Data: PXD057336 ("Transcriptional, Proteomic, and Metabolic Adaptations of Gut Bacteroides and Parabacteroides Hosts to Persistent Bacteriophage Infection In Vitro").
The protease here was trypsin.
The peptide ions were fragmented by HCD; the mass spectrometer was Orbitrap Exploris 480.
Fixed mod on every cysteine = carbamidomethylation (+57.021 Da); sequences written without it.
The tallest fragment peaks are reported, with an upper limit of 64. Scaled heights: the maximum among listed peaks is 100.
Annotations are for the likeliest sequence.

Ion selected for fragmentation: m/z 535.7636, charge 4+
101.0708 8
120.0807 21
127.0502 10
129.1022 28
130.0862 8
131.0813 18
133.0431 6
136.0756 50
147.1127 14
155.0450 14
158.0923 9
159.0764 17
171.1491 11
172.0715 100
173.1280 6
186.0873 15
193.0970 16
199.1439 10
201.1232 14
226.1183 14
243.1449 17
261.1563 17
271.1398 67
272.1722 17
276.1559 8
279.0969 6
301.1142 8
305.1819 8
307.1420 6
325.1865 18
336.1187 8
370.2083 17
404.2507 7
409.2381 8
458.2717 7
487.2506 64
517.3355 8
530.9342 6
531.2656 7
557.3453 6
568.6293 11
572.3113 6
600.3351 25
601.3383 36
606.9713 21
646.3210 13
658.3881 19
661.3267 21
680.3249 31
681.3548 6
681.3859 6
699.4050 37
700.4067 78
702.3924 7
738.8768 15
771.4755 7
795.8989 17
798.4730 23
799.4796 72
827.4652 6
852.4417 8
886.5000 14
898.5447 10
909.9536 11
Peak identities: 101.0708 is immonium Q, 129.1022 is y1-H2O+, 130.0862 is y1-NH3+, 131.0813 is a2+, 133.0431 is immonium C(cam), 136.0756 is immonium Y, 147.1127 is y1+, 159.0764 is b2+, 307.1420 is y2+, 336.1187 is internal-GYD, 409.2381 is y6++, 530.9342 is y13+++, 531.2656 is parent-H2O++++, 568.6293 is y14+++, 606.9713 is y15+++, 646.3210 is y10++, 661.3267 is y16+++, 738.8768 is y12++, 795.8989 is y13++, 852.4417 is y14++, 909.9536 is y15++
Top hit: TGYDLNGKSEEEIRQICK
Match probability: 0.99
Precursor error: -0.6 ppm; Neutral mass: 2139.025 Da; Order not fixed by the main ion series: T1-G2, G7-K8, S9-E12, I13-I16
Probable second peptide in the scan: GNVVVLPENK [z=2] - 172.0715 is b2+, 261.1563 is y2+, 271.1398 is b3+, 370.2083 is b4+, 487.2506 is y4+, 600.3351 is y5+, 699.4050 is y6+, 798.4730 is y7+